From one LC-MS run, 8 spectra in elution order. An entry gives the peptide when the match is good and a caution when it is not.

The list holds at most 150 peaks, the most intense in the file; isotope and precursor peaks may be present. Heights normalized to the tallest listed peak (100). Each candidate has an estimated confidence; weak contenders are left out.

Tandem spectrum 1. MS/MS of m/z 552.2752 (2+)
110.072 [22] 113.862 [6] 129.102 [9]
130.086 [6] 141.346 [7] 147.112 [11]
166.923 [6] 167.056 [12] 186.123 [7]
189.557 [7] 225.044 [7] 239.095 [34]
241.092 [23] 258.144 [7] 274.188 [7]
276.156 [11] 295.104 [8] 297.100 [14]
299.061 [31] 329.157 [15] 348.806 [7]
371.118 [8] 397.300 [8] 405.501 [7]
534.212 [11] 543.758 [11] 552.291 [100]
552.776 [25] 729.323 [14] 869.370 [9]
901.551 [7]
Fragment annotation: none
Top hit: no confident match

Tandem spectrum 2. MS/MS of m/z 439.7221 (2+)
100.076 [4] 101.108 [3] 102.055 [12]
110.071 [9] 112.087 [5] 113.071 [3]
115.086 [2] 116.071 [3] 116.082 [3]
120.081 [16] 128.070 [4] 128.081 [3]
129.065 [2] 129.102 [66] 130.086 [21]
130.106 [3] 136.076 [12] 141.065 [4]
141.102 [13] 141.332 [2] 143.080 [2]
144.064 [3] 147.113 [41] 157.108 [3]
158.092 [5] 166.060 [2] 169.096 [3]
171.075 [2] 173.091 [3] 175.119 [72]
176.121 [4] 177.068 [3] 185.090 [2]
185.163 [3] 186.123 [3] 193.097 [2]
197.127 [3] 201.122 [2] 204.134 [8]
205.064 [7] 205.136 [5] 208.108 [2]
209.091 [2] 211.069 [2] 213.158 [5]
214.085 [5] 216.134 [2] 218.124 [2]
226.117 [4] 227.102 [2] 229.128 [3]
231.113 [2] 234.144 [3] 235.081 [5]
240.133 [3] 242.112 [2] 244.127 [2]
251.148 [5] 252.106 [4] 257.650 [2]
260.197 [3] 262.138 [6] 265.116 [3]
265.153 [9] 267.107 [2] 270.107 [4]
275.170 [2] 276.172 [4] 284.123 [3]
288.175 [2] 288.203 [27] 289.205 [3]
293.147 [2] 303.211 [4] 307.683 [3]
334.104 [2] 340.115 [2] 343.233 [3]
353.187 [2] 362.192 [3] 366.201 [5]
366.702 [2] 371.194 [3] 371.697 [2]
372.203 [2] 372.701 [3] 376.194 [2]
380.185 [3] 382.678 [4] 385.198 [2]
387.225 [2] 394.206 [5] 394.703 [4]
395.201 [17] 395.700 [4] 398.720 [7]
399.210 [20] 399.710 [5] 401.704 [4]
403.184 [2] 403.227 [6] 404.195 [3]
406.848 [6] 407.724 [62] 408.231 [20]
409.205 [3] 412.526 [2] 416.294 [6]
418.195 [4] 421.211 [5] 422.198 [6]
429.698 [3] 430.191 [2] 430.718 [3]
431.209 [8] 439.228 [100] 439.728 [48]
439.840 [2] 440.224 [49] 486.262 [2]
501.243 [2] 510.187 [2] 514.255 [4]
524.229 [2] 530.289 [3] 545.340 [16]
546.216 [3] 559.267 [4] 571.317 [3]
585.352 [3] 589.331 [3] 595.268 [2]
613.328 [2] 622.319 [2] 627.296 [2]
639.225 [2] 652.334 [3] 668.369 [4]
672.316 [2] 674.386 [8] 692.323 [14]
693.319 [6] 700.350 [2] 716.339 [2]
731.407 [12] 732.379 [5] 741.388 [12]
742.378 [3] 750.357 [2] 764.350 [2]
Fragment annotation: 175.119 = y1 +R; 303.211 = y2 +K; 416.294 = y3 +L; 545.340 = y4 +E; 674.386 = y5 +E; 731.407 = y6 +G; 366.201 = y6++; 205.064 = b2 +M[+15.9949]G; 334.104 = b3 +E; 157.108 = y1-H2O; 158.092 = y1-NH3; 141.065 = b2-CH4SO; 270.107 = b3-CH4SO; 177.068 = a2; 407.724 = precursor-CH4SO++; 430.718 = precursor-H2O++; 431.209 = precursor-NH3++; 101.108 = immonium K; 102.055 = immonium E; 112.087 = immonium R-NH3; 176.121 = y1 M+1; 366.702 = y6++ M+1
Top hit: M[+15.9949]GEELKR 0.85; none of these 0.15

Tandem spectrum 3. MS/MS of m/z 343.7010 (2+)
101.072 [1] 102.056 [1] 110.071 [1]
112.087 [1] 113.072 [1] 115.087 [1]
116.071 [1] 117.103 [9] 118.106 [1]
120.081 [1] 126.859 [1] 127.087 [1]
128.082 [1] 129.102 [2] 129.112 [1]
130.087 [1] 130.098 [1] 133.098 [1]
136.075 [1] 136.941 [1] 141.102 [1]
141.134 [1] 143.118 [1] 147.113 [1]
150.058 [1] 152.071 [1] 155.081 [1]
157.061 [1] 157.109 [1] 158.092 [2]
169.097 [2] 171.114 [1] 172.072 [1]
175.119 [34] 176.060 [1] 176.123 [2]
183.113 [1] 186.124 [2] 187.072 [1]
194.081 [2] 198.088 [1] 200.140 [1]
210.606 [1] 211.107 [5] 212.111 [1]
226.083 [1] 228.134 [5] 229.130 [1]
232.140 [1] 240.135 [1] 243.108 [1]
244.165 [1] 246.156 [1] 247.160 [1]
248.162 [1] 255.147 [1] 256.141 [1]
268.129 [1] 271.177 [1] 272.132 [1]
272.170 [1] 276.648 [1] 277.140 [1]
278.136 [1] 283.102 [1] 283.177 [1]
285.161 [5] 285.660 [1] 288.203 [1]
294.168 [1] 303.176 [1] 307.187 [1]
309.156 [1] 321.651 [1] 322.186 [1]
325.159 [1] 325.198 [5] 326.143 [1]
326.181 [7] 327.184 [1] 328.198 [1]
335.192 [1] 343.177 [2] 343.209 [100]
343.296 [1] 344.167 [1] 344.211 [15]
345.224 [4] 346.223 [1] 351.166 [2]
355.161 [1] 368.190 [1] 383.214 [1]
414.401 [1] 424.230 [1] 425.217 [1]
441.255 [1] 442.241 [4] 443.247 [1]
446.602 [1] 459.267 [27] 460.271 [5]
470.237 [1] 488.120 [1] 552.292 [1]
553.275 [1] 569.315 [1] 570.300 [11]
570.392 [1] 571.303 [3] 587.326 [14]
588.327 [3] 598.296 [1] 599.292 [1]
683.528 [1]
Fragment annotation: none
Top hit: unknown

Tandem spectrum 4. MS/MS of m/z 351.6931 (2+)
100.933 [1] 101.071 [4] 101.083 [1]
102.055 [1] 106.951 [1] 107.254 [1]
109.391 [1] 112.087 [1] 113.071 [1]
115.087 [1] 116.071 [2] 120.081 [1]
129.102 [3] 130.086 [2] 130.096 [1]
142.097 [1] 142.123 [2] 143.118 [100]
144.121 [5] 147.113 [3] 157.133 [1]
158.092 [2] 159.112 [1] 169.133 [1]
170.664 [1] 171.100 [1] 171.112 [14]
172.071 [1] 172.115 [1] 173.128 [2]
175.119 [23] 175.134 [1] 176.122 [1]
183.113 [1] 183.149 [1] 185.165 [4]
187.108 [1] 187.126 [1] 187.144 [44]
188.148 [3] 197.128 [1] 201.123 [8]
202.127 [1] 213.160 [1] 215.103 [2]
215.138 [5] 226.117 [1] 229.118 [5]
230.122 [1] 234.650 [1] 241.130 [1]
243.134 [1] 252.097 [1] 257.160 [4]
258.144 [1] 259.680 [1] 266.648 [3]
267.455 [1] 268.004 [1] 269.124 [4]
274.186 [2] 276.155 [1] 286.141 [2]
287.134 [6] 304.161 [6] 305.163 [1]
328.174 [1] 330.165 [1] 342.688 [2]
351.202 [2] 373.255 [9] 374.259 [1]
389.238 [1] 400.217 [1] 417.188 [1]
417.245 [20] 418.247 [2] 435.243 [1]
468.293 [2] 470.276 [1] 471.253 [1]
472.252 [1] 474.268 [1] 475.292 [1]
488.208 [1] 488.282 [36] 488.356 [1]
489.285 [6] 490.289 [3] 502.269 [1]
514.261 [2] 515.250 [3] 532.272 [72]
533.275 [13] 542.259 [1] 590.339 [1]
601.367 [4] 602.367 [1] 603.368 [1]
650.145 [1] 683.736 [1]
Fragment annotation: 147.113 = y1 +K; 417.245 = y4 +QAA; 532.272 = y5 +D; 171.112 = b2 +GL; 286.141 = b3 +D; 129.102 = y1-H2O; 130.086 = y1-NH3; 201.123 = y2-NH3; 400.217 = y4-NH3; 514.261 = y5-H2O; 515.250 = y5-NH3; 143.118 = a2; 258.144 = a3; 342.688 = precursor-H2O++; 229.118 = int. LD; 101.071 = immonium Q; 144.121 = a2 M+1; 172.115 = b2 M+1; 202.127 = y2-NH3 M+1; 230.122 = int. LD M+1; 418.247 = y4 M+1; 533.275 = y5 M+1
Top hit: GLDQAAK 0.25; none of these 0.75

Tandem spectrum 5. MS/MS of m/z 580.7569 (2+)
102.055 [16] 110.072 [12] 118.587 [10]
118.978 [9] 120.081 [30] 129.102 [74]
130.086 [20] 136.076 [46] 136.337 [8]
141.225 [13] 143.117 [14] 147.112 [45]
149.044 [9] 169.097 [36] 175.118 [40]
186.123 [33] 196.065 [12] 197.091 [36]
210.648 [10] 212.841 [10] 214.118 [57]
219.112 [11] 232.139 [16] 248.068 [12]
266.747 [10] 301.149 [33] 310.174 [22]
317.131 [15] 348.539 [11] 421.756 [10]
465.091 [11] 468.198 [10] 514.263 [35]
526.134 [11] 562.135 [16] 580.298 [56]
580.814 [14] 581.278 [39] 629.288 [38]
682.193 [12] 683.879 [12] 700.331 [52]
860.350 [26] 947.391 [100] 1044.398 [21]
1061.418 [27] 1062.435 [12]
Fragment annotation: none
Top hit: unknown

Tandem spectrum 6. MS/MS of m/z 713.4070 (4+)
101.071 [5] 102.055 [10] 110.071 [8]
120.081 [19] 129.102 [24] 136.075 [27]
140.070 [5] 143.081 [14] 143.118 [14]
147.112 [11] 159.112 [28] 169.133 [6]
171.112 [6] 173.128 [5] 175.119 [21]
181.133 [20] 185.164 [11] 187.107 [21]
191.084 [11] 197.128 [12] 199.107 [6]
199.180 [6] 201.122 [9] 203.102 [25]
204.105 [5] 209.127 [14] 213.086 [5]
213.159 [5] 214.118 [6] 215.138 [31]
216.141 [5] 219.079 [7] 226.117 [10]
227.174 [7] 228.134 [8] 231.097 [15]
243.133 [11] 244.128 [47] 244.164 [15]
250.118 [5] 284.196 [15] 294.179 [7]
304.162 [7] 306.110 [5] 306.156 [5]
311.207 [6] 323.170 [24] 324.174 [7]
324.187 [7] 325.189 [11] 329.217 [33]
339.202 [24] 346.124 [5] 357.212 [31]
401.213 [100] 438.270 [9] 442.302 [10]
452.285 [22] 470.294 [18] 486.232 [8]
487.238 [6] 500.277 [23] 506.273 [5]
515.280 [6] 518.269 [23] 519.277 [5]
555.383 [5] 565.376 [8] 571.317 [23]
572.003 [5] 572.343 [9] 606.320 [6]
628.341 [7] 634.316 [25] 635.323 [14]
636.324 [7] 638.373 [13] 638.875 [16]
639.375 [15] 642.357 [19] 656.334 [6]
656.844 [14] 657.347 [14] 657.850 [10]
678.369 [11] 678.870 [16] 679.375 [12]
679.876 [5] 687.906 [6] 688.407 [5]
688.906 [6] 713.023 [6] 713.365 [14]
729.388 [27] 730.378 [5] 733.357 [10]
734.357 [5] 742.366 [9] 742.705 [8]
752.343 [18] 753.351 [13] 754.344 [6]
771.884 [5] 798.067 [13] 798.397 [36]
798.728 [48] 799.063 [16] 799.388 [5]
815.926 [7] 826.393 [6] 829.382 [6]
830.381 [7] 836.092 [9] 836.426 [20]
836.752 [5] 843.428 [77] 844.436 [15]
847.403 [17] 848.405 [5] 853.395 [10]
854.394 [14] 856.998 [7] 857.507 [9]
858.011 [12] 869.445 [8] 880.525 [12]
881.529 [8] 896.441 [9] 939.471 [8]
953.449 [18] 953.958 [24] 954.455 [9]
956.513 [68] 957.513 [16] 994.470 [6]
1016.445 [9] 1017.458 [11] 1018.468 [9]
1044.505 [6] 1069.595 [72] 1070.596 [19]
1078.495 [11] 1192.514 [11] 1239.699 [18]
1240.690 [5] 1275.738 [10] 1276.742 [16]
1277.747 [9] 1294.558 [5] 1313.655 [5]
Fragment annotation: none
Top hit: unknown

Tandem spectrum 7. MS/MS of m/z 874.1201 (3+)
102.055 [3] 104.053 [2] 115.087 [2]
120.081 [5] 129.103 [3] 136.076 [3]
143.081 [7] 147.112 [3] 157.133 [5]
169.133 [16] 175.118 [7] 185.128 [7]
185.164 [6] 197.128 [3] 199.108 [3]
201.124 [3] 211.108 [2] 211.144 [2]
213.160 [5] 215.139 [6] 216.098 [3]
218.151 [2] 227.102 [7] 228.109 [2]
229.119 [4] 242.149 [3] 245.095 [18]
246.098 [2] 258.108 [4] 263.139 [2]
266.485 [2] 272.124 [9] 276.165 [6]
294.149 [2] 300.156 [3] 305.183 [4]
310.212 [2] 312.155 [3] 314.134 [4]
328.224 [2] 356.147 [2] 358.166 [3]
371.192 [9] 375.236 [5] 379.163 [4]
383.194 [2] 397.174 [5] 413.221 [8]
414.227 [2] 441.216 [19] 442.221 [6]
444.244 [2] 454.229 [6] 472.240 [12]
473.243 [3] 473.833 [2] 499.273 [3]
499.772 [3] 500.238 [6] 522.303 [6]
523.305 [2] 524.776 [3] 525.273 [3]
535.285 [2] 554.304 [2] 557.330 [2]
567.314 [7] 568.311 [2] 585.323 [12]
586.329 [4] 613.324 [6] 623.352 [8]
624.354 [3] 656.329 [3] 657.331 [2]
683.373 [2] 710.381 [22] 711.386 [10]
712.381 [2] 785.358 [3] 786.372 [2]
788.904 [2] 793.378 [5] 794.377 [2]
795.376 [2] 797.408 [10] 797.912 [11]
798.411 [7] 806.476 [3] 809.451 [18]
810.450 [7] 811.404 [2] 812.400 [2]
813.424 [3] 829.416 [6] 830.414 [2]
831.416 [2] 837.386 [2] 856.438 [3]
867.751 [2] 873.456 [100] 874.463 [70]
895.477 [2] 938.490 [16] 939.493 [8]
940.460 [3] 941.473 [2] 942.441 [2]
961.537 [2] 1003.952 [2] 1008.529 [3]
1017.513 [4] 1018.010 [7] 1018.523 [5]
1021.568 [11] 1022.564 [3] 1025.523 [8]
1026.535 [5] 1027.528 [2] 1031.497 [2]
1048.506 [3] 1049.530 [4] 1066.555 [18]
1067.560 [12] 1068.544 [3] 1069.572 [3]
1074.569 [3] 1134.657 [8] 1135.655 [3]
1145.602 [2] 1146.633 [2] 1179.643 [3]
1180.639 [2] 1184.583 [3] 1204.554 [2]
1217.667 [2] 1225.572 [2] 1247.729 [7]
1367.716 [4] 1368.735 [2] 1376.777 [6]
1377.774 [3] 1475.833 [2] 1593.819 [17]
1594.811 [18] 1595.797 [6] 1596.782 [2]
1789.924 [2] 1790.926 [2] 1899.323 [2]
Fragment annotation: none
Top hit: no peptide assigned
Some peaks fit a peptide that may have been co-isolated: AAEVEILNTFQLLSAK, charge 2, m/z 873.99; its peaks: 143.081 = b2; 147.112 = y1; 218.151 = y2; 272.124 = b3; 305.183 = y3; 371.192 = b4; 500.238 = b5; 806.476 = y7; 1021.568 = y9; 1134.657 = y10; 1247.729 = y11; 1376.777 = y12

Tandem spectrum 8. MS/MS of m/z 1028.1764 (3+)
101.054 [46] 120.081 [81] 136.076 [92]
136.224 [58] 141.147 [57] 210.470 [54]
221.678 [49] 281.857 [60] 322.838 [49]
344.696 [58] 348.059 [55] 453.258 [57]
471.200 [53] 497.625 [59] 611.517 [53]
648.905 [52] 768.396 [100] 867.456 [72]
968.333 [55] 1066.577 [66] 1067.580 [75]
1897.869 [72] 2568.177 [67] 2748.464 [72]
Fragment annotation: none
Top hit: none found

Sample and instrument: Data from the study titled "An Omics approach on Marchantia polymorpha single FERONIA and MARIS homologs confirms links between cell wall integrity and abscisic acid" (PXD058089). organism=Marchantia polymorpha. Sample details: run type: fraction series; material: thallus with rhizoids; pooled conditions: Tak-1, Tak-2, Mpfer-1, Mpmri-1; extract: strong cation exchange fractionation; fraction: SCX fraction 7. For digestion, trypsin was used. Instrument and fragmentation method: Q Exactive Plus, HCD.